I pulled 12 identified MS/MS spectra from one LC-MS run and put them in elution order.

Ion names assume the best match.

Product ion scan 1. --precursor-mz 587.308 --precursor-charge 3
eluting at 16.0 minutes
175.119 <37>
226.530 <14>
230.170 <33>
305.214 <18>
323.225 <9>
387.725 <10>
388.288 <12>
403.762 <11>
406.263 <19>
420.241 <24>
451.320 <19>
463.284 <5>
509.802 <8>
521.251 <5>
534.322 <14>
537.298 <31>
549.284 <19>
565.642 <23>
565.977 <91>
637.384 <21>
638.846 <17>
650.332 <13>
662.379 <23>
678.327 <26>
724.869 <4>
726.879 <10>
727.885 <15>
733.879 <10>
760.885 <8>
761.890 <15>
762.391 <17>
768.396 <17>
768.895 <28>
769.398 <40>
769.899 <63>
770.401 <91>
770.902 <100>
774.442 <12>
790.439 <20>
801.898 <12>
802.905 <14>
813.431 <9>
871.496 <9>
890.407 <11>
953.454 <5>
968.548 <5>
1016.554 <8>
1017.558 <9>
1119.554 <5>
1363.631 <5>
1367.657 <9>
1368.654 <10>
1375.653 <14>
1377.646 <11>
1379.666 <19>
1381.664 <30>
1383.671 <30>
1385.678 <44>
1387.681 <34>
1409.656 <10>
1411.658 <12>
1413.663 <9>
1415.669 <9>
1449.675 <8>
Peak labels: 175.119 [y1 +R] | 403.762 [y4^2+ +QAK(tmtpro)] | 420.241 [b1 +(tmtpro)-D] | 549.284 [b2 +E] | 678.327 [b3 +E] | 890.407 [b5-CH4SO] | 650.332 [a3] | 565.977 [p-CH4SO^3+] | 305.214 [cleaved tag]
ID: (tmtpro)-DEEM(ox)EQAK(tmtpro)R 90%
Formula: C60[13C]14H124N16[15N]4O26S | Precursor neutral mass: 1758.902 Da | Order not fixed by the main ion series: M4-E5, Q6-K8

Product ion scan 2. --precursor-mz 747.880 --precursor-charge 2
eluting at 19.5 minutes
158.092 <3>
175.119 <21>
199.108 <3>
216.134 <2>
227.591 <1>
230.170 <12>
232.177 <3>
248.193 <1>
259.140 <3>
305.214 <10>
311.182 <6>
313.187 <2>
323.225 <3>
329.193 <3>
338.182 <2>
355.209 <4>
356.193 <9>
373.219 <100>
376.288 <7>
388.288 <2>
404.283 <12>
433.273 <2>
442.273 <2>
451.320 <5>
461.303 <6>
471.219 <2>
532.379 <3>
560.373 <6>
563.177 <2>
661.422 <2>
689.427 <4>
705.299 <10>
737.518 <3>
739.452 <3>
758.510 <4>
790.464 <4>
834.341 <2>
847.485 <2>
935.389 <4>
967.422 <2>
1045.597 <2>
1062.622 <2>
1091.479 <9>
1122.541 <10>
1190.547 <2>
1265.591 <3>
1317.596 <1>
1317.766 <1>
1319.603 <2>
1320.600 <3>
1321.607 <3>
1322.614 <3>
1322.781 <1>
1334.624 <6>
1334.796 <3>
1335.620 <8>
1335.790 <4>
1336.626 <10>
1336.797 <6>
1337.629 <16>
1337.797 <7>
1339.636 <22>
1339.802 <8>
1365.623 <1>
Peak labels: 175.119 [y1 +R] | 373.219 [y3 +PT] | 705.299 [y6 +GC(cam)D] | 834.341 [y7 +E] | 935.389 [y8 +T] | 1091.479 [y10 +GV] | 404.283 [b1 +(tmtpro)-V] | 461.303 [b2 +G] | 560.373 [b3 +V] | 661.422 [b4 +T] | 790.464 [b5 +E] | 847.485 [b6 +G] | 1122.541 [b8 +C(cam)D] | 158.092 [y1-NH3] | 259.140 [y2-NH3] | 355.209 [y3-H2O] | 356.193 [y3-NH3] | 471.219 [y4-NH3] | 376.288 [a1] | 532.379 [a3] | 199.108 [internal PT] | 305.214 [cleaved tag]
ID: (tmtpro)-VGVTEGC(cam)DPTR 99%
Formula: C55[13C]7H104N16[15N]2O22S | Precursor neutral mass: 1493.745 Da | Order not fixed by the main ion series: C7-D8, P9-T10

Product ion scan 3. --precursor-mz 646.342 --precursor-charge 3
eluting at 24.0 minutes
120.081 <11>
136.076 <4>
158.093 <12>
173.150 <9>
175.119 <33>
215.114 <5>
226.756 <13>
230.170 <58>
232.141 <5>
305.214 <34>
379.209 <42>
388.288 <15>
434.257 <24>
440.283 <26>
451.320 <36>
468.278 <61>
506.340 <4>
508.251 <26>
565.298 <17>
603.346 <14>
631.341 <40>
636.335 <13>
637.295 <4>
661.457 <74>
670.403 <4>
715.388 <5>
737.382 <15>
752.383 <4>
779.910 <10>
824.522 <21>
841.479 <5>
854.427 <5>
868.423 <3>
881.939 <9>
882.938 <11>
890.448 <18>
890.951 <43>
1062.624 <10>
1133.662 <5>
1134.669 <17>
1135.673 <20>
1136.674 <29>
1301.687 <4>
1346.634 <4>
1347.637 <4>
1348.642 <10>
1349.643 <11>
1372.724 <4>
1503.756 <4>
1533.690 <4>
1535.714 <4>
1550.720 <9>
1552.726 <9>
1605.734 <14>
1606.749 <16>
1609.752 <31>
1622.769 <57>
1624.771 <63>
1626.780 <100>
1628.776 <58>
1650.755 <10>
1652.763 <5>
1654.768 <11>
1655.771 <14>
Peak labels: 175.119 [y1 +R] | 232.141 [y2 +G] | 379.209 [y3 +F] | 508.251 [y4 +E] | 637.295 [y5 +E] | 1301.687 [y8 +TMK(tmtpro)] | 1372.724 [y9 +A] | 1503.756 [y10 +M] | 752.383 [y10^2+] | 434.257 [b1 +(tmtpro)-E] | 565.298 [b2 +M] | 636.335 [b3 +A] | 737.382 [b4 +T] | 868.423 [b5 +M] | 715.388 [b7^2+ +K(tmtpro)E] | 779.910 [b8^2+ +E] | 158.093 [y1-NH3] | 215.114 [y2-NH3] | 120.081 [imm F] | 305.214 [cleaved tag]
ID: (tmtpro)-EMATMK(tmtpro)EEFGR 99%
Formula: C71[13C]14H139N17[15N]4O25S2 | Precursor neutral mass: 1936.004 Da | Order not fixed by the main ion series: none

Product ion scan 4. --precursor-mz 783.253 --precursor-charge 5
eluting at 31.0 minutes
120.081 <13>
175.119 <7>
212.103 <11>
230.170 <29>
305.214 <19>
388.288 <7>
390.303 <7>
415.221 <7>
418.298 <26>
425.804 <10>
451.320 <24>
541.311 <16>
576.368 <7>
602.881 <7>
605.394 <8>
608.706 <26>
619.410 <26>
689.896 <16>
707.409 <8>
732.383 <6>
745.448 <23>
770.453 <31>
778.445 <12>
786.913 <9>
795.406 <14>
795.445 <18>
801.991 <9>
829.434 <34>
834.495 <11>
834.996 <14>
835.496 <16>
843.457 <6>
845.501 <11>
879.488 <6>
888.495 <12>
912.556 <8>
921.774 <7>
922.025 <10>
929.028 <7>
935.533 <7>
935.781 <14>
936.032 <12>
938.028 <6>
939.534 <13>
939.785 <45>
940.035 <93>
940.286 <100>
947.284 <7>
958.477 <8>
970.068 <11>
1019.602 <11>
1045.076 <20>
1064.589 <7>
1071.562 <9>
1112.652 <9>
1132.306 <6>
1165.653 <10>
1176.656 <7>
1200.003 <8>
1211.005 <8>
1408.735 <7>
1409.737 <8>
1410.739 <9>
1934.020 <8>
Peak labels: 451.320 [y1 +K(tmtpro)] | 619.410 [y3 +PA] | 912.556 [y10^2+] | 608.706 [y10^3+] | 970.068 [y11^2+ +D] | 1019.602 [y12^2+ +V] | 1112.652 [y14^2+ +SV] | 845.501 [y17^3+ +PNV] | 1165.653 [y26^3+] | 418.298 [b1 +(tmtpro)-L] | 576.368 [b3 +TG] | 707.409 [b4 +M] | 778.445 [b5 +A] | 541.311 [b7^2+ +FR] | 689.896 [b10^2+ +VPT] | 795.445 [b12^2+ +PN] | 888.495 [b14^2+ +VS] | 938.028 [b15^2+ +V] | 1045.076 [b17^2+ +VD] | 1064.589 [b7-NH3] | 879.488 [b14-H2O^2+] | 929.028 [b15-H2O^2+] | 390.303 [a1] | 120.081 [imm F] | 305.214 [cleaved tag]
ID: (tmtpro)-LTGMAFRVPTPNVSVVDLTC(cam)RLEK(tmtpro)PAK(tmtpro) 99%
Formula: C156[13C]21H298N40[15N]6O47S2 | Precursor neutral mass: 3911.229 Da | Order not fixed by the main ion series: T2-G3, F6-R7, V8-T10, P11-N12, L18-K24, P25-A26

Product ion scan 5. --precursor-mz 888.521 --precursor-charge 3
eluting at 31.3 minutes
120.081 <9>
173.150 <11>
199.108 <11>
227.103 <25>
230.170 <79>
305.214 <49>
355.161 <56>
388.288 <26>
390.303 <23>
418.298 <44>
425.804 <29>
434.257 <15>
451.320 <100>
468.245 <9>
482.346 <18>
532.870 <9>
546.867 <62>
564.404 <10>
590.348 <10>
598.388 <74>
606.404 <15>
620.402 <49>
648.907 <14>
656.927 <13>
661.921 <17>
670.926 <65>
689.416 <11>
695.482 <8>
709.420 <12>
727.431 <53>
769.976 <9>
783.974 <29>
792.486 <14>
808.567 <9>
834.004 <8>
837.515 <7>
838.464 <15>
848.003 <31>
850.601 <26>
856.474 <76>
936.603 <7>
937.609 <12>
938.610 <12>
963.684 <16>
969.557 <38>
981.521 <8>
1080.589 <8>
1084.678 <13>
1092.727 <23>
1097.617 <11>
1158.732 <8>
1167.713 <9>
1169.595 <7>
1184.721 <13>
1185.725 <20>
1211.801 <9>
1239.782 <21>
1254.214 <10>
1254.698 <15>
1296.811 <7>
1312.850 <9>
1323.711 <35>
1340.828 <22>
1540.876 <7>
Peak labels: 451.320 [y1 +K(tmtpro)] | 598.388 [y2 +F] | 727.431 [y3 +E] | 856.474 [y4 +E] | 969.557 [y5 +I] | 1097.617 [y6 +Q] | 1323.711 [y8 +PE] | 418.298 [b1 +(tmtpro)-I] | 850.601 [b2 +K(tmtpro)] | 425.804 [b2^2+] | 963.684 [b3 +I] | 482.346 [b3^2+] | 1092.727 [b4 +E] | 546.867 [b4^2+] | 620.402 [b5^2+ +F] | 670.926 [b6^2+ +T] | 783.974 [b8^2+ +PE] | 848.003 [b9^2+ +Q] | 709.420 [y3-H2O] | 838.464 [y4-H2O] | 1080.589 [y6-NH3] | 661.921 [b6-H2O^2+] | 390.303 [a1] | 199.108 [internal TP] | 227.103 [internal PE] | 355.161 [internal PEQ] | 468.245 [internal PEQI] | 120.081 [imm F] | 305.214 [cleaved tag]
ID: (tmtpro)-IK(tmtpro)IEFTPEQIEEFK(tmtpro) 99%
Formula: C106[13C]21H202N20[15N]6O34 | Precursor neutral mass: 2662.541 Da | Order not fixed by the main ion series: P7-E8

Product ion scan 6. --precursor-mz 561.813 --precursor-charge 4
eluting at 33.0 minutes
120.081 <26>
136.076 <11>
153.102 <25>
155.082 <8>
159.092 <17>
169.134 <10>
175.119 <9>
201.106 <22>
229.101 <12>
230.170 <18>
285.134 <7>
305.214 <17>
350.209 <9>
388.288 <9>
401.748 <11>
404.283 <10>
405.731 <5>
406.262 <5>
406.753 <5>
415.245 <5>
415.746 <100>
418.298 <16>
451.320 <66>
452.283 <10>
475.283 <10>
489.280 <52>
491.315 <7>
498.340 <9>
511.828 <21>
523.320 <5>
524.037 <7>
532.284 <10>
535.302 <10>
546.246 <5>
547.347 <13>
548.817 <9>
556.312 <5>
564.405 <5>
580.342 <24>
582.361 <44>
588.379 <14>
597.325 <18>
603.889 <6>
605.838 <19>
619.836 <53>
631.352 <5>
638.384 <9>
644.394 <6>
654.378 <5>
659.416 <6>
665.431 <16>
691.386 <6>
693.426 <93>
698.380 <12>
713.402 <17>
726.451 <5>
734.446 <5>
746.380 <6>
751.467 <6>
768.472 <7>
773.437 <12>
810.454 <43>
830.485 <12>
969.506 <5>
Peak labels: 451.320 [y1 +K(tmtpro)] | 582.361 [y2 +M] | 713.402 [y3 +M] | 810.454 [y4 +P] | 405.731 [y4^2+] | 452.283 [b1 +(tmtpro)-F] | 523.320 [b2 +A] | 580.342 [b3 +G] | 693.426 [b4 +L] | 830.485 [b5 +H] | 415.746 [b5^2+] | 489.280 [b6^2+ +F] | 619.836 [b8^2+ +FN] | 665.431 [a4] | 201.106 [internal PM-CO] | 229.101 [internal PM] | 285.134 [internal HF] | 546.246 [internal HFFN] | 120.081 [imm F] | 305.214 [cleaved tag]
ID: (tmtpro)-FAGLHFFNPVPMMK(tmtpro) 99%
Formula: C95[13C]14H164N20[15N]4O22S2 | Precursor neutral mass: 2243.223 Da | Order not fixed by the main ion series: F7-N8, P9-V10

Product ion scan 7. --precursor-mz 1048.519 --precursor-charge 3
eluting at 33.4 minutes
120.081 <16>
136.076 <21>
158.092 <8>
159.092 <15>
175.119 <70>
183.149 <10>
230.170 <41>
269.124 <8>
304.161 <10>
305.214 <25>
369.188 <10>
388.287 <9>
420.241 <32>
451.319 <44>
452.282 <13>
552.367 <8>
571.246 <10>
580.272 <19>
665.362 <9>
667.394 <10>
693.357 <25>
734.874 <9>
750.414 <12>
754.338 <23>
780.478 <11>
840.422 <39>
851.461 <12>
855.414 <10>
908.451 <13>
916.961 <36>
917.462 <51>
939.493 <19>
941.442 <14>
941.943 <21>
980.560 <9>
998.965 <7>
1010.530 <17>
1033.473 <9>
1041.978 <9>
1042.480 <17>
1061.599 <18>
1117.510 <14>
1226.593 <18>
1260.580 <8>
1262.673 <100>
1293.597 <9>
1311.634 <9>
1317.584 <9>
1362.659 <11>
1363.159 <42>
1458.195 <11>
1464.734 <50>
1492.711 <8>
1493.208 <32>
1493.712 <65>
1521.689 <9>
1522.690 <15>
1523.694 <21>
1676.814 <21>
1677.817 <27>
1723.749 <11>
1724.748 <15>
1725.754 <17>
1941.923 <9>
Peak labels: 175.119 [y1 +R] | 304.161 [y2 +E] | 750.414 [y6] | 851.461 [y7 +T] | 1061.599 [y9 +PI] | 1262.673 [y12 +GGS] | 1464.734 [y14 +SD] | 1676.814 [y16 +PD] | 916.961 [y17^2+ +R] | 1362.659 [y24^2+] | 420.241 [b1 +(tmtpro)-D] | 580.272 [b2 +C(cam)] | 693.357 [b3 +I] | 840.422 [b4 +F] | 939.493 [b5 +V] | 1010.530 [b6 +A] | 1311.634 [b8 +WD] | 941.442 [b13^2+] | 1041.978 [b16^2+ +GGS] | 158.092 [y1-NH3] | 908.451 [y17-NH3^2+] | 1033.473 [b16-NH3^2+] | 665.362 [a3] | 369.188 [internal DRP] | 120.081 [imm F] | 136.076 [imm Y] | 159.092 [imm W] | 305.214 [cleaved tag] | 917.462 [y17^2+ isotope] | 941.943 [b13^2+ isotope] | 1042.480 [b16^2+ isotope] | 1677.817 [y16 isotope]
ID: (tmtpro)-DC(cam)IFVAWDRPDSDGGSPITGYLIER 99%
Formula: C133[13C]7H212N34[15N]2O44S | Precursor neutral mass: 3142.535 Da | Order not fixed by the main ion series: W7-D8, P10-D11, S12-D13, G14-S16, P17-I18, G20-I23

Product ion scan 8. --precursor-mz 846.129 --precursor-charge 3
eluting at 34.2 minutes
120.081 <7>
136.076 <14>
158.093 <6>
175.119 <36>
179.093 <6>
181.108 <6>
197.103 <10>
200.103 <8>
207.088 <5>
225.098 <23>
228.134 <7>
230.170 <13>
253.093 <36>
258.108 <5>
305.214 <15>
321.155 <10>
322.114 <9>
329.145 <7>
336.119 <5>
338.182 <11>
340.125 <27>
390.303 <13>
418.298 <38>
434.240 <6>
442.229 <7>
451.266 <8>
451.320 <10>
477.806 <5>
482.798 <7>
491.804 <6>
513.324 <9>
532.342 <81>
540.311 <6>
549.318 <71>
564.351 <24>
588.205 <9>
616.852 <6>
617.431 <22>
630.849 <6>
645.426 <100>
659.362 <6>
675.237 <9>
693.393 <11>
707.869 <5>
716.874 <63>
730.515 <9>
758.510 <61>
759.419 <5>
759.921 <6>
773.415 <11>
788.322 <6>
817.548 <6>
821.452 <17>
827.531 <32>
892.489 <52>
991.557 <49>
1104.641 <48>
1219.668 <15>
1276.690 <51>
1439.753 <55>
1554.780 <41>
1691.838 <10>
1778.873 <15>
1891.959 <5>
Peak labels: 175.119 [y1 +R] | 338.182 [y2 +Y] | 451.266 [y3 +L] | 564.351 [y4 +L] | 693.393 [y5 +E] | 821.452 [y6 +Q] | 892.489 [y7 +A] | 991.557 [y8 +V] | 1104.641 [y9 +I] | 1219.668 [y10 +D] | 1276.690 [y11 +G] | 1439.753 [y12 +Y] | 1554.780 [y13 +D] | 1691.838 [y14 +H] | 1778.873 [y15 +S] | 1891.959 [y16 +L] | 418.298 [b1 +(tmtpro)-I] | 532.342 [b2 +N] | 645.426 [b3 +L] | 758.510 [b4 +L] | 491.804 [b6^2+ +SH] | 549.318 [b7^2+ +D] | 630.849 [b8^2+ +Y] | 659.362 [b9^2+ +G] | 716.874 [b10^2+ +D] | 773.415 [b11^2+ +I] | 158.093 [y1-NH3] | 321.155 [y2-NH3] | 434.240 [y3-NH3] | 827.531 [b5-H2O] | 482.798 [b6-H2O^2+] | 540.311 [b7-H2O^2+] | 707.869 [b10-H2O^2+] | 390.303 [a1] | 617.431 [a3] | 730.515 [a4] | 197.103 [internal SH-CO] | 200.103 [internal AQ] | 207.088 [internal SH-H2O] | 225.098 [internal SH] | 228.134 [internal NL] | 253.093 [internal HD] | 258.108 [internal QE] | 322.114 [internal SHD-H2O] | 329.145 [internal AQE] | 336.119 [internal DYG] | 340.125 [internal SHD] | 442.229 [internal AQEL] | 136.076 [imm Y] | 305.214 [cleaved tag]
ID: (tmtpro)-INLLSHDYGDIVAQELLYR 99%
Formula: C109[13C]7H183N27[15N]2O34 | Precursor neutral mass: 2535.365 Da | Order not fixed by the main ion series: none

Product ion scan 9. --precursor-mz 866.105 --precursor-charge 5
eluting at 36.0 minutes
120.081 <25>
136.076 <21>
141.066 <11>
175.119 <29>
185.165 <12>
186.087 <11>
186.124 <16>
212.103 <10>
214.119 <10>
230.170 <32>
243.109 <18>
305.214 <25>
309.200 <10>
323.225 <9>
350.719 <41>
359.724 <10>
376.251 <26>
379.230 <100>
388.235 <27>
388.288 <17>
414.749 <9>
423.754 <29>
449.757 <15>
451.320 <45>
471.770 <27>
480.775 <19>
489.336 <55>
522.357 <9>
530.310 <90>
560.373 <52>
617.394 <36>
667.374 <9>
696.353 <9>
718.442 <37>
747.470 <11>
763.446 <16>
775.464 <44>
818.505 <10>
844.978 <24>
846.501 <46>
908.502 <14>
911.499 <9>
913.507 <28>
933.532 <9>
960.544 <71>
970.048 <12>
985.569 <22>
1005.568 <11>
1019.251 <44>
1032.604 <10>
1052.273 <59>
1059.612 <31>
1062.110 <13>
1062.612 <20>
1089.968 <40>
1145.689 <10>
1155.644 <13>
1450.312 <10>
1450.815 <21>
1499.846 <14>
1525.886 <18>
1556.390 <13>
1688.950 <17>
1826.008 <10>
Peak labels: 175.119 [y1 +R] | 908.502 [y7] | 1525.886 [y10 +ANK(tmtpro)] | 763.446 [y10^2+] | 1688.950 [y11 +Y] | 844.978 [y11^2+] | 1826.008 [y12 +H] | 913.507 [y12^2+] | 970.048 [y13^2+ +L] | 1005.568 [y14^2+ +A] | 1062.110 [y15^2+ +I] | 985.569 [y21^3+] | 1019.251 [y22^3+ +T] | 1052.273 [y23^3+ +V] | 1089.968 [y24^3+ +I] | 376.251 [b1 +(tmtpro)-A] | 489.336 [b2 +I] | 560.373 [b3 +A] | 617.394 [b4 +G] | 718.442 [b5 +T] | 775.464 [b6 +G] | 846.501 [b7 +A] | 960.544 [b8 +N] | 1059.612 [b9 +V] | 747.470 [a6] | 818.505 [a7] | 186.087 [internal AN] | 186.124 [internal NV-CO] | 214.119 [internal NV] | 243.109 [internal GAN] | 136.076 [imm Y] | 305.214 [cleaved tag] | 1062.612 [y15^2+ isotope]
ID: (tmtpro)-AIAGTGANVIVTGGK(tmtpro)VADIALHYANK(tmtpro)YNIMLVR 99%
Formula: C177[13C]21H328N46[15N]6O52S | Precursor neutral mass: 4325.489 Da | Order not fixed by the main ion series: G13-D18, A24-K26, Y27-V32

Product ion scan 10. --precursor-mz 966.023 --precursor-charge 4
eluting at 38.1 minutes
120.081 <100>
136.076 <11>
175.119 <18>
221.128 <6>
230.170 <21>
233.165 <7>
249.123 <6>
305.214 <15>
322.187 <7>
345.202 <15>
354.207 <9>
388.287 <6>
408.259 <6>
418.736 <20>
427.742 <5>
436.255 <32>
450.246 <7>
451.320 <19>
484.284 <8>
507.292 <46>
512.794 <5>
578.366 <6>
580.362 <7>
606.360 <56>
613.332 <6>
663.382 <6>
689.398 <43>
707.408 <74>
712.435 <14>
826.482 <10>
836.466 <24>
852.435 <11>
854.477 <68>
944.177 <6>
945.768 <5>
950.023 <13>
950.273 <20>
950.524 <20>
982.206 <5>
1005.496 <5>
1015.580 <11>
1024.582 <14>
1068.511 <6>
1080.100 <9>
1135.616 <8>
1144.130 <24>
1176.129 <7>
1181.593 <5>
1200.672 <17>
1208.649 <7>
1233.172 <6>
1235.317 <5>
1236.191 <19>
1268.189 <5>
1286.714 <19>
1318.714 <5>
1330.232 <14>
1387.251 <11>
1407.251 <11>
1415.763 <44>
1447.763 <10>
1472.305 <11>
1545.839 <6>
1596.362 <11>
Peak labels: 175.119 [y1 +R] | 322.187 [y2 +F] | 1176.129 [y16^2+] | 1268.189 [y18^2+ +AI] | 1318.714 [y19^2+ +T] | 1447.763 [y22^2+ +GNS] | 436.255 [b1 +(tmtpro)-M] | 507.292 [b2 +A] | 606.360 [b3 +V] | 707.408 [b4 +T] | 854.477 [b5 +F] | 1024.582 [b7 +IG] | 852.435 [y7-CH4SO] | 1068.511 [y9-CH4SO] | 1181.593 [y10-CH4SO] | 1144.130 [y16-CH4SO^2+] | 1236.191 [y18-CH4SO^2+] | 1286.714 [y19-CH4SO^2+] | 1415.763 [y22-CH4SO^2+] | 689.398 [b4-H2O] | 836.466 [b5-H2O] | 408.259 [a1] | 578.366 [a3] | 826.482 [a5] | 950.023 [p-CH4SO^4+] | 221.128 [internal TF-CO] | 249.123 [internal TF] | 120.081 [imm F] | 305.214 [cleaved tag] | 950.273 [p-CH4SO^4+ isotope] | 950.524 [p-CH4SO^4+ 2nd isotope]
ID: (tmtpro)-MAVTFIGNSTAIQELFK(tmtpro)RISEQFTAM(ox)FR 90%
Formula: C162[13C]14H280N40[15N]4O48S2 | Precursor neutral mass: 3860.063 Da | Order not fixed by the main ion series: N8-S9, A11-I12, Q13-M26

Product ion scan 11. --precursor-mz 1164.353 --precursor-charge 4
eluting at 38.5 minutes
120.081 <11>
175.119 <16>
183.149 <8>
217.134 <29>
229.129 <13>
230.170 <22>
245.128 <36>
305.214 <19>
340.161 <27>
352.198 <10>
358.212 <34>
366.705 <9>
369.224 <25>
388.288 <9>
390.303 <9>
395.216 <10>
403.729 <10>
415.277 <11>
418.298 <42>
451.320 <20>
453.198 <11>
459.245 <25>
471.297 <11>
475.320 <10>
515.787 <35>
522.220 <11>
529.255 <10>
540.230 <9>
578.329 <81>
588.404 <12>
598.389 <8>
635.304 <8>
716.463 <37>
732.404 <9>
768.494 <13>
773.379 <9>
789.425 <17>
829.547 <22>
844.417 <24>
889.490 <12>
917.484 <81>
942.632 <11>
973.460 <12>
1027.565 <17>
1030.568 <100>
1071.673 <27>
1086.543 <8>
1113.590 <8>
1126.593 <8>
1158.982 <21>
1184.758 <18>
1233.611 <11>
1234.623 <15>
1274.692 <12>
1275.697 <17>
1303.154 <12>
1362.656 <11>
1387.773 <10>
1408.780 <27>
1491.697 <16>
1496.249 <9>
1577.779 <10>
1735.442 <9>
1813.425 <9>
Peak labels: 175.119 [y1 +R] | 369.224 [y3 +PP] | 529.255 [y4 +C(cam)] | 773.379 [y6 +ML] | 844.417 [y7 +A] | 973.460 [y8 +E] | 1086.543 [y9 +L] | 1233.611 [y10 +F] | 1362.656 [y11 +E] | 1491.697 [y12 +E] | 1126.593 [y16^2+] | 1234.623 [y18^2+ +TD] | 1303.154 [y19^2+ +H] | 1496.249 [y23^2+] | 1577.779 [y24^2+ +Y] | 418.298 [b1 +(tmtpro)-L] | 578.329 [b2 +C(cam)] | 732.404 [b4 +PG] | 789.425 [b5 +G] | 917.484 [b6 +Q] | 1030.568 [b7 +L] | 1274.692 [b9 +PF] | 1387.773 [b10 +L] | 352.198 [y3-NH3] | 390.303 [a1] | 889.490 [a6] | 217.134 [internal PF-CO] | 245.128 [internal PF] | 340.161 [internal PGGQ] | 358.212 [internal LPF] | 471.297 [internal LPFL] | 120.081 [imm F] | 305.214 [cleaved tag] | 1275.697 [b9 isotope]
ID: (tmtpro)-LC(cam)PGGQLPFLLYGTEVHTDTNK(tmtpro)IEEFLEAMLC(cam)PPR 99%
Formula: C197[13C]14H331N47[15N]4O60S3 | Precursor neutral mass: 4653.383 Da | Order not fixed by the main ion series: P3-G4, P8-F9, G13-V16, T18-D19, T20-I23, M30-L31

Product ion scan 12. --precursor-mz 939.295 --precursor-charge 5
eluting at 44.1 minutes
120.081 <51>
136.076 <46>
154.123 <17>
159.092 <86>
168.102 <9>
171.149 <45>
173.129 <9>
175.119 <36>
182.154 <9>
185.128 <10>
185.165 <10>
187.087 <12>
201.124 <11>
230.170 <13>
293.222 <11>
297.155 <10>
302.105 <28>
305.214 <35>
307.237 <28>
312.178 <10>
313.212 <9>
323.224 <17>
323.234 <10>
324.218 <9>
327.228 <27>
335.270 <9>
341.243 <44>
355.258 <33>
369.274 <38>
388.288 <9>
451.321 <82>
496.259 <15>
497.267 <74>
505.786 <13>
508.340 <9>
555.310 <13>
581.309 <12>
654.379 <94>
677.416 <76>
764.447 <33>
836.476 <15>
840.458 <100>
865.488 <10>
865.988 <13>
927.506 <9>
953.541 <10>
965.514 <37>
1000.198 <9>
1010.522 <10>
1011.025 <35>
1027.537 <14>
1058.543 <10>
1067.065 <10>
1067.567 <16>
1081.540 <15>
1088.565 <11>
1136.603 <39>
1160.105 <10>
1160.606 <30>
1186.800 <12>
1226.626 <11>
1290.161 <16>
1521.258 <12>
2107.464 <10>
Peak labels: 175.119 [y1 +R] | 312.178 [y2 +H] | 836.476 [y8] | 965.514 [y9 +E] | 1010.522 [y15^2+] | 1067.065 [y16^2+ +I] | 1160.105 [y17^2+ +W] | 1521.258 [y23^2+] | 555.310 [b2 +(tmtpro)-YS] | 654.379 [b3 +V] | 840.458 [b4 +W] | 953.541 [b5 +I] | 1058.543 [y16-NH3^2+] | 1136.603 [b8-H2O] | 120.081 [imm F] | 136.076 [imm Y] | 159.092 [imm W] | 305.214 [cleaved tag] | 1067.567 [y16^2+ isotope]
ID: (tmtpro)-YSVWIGGSILASLSTFQQMWISK(tmtpro)QEYDEAGPSIVHR 90%
Formula: C202[13C]14H329N49[15N]4O61S | Precursor neutral mass: 4691.439 Da | Order not fixed by the main ion series: Y1-S2, G6-L13, S14-M19, S22-D27, A29-V34

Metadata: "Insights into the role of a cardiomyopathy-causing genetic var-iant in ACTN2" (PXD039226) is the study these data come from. Sample organism: Mus musculus. The study asks how the cardiomyopathy-causing Actn2 p.Met228Thr missense variant affects the developing heart, using homozygous mouse embryos, which die before birth. Ventricles from wild-type and homozygous E15.5 embryos (6 per group) were compared by TMT-labelled quantitative proteomics, multiplexed in a single run. Sample conditions: strain: C57BL/6J; material: embryonic heart ventricle; time: embryonic day 15.5; multiplexed genotypes: wild type and homozygous Actn2 p.Met228Thr (6 each). Peptides were generated by digestion with trypsin. The measurements were made on Q Exactive HF.